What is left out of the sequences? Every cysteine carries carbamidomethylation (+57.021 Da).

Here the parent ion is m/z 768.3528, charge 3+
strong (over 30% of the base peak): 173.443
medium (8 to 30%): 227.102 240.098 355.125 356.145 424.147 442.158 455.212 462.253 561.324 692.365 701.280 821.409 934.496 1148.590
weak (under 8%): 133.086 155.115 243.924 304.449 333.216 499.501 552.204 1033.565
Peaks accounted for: y3 +SVK (333.216), y4 +E (462.253), y5 +V (561.324), y6 +M (692.365), y7 +E (821.409), y8 +L (934.496), y9 +V (1033.565), y10 +D (1148.590), b2 +[Gln->pyro-Glu]-QQ (240.098), b3 +D (355.125), b4 +S (442.158), b4-H2O (424.147), b5-H2O (552.204), PE internal (227.102), PEE internal (356.145), PEEV internal (455.212), PEEVMD internal (701.280)
Interpretation: [Gln->pyro-Glu]-QQDSQPEEVMDVLEMVESVK [0.99]
Modifications: cyclisation to pyroglutamate on the N-terminus
Cleavages seen: 11 of 19
Source protein: Pinin (Pnn, O35691)
Protein positions: 377-396
Protein's organism: Mus musculus
Observed mass: 2302.037 Da
Order not fixed by the main ion series: Q1-Q2, Q5-M10, S18-K20

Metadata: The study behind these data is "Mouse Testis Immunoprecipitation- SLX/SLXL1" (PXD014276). Species sampled: Mus musculus. Digestion enzyme: trypsin. Acquired with HCD fragmentation.